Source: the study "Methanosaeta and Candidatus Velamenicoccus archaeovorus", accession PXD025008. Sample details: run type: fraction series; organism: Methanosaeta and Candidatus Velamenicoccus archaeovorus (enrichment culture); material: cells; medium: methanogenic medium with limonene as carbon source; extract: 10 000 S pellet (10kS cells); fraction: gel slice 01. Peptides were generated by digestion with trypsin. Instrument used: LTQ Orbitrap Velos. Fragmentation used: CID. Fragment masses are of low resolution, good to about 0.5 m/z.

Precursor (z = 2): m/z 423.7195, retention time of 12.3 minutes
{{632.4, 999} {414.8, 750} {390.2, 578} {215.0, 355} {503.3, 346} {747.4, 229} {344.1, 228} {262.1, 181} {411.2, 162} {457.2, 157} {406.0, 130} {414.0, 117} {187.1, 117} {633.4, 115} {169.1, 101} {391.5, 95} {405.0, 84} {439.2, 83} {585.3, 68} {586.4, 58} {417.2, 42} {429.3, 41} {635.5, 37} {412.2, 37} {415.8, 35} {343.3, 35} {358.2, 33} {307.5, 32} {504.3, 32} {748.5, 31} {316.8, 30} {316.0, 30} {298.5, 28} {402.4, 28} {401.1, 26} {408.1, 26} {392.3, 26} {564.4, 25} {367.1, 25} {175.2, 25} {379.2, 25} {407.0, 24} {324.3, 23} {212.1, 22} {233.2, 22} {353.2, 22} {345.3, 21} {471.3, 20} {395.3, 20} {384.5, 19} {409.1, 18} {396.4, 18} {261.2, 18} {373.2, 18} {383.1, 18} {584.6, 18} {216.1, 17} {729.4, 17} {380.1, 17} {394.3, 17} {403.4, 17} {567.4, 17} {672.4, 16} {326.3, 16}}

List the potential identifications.
VDEIQSR
Assignment confidence: 99%
Competing matches: none

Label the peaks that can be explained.
y1	175.2
a2	187.1
b2	215.0
y2	262.1
b3	344.1
y3	390.2
precursor-18(2+)	414.8
a4	429.3
b4-18	439.2
b4	457.2
y4	503.3
y4 iso1	504.3
b5	585.3
y5	632.4
y5 iso1	633.4
y6	747.4
y6 iso1	748.5

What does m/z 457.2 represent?
It is b4 at m/z 457.2: the first 4 residues (VDEI), charge 1+.

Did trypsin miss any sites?
Missed cleavages: none.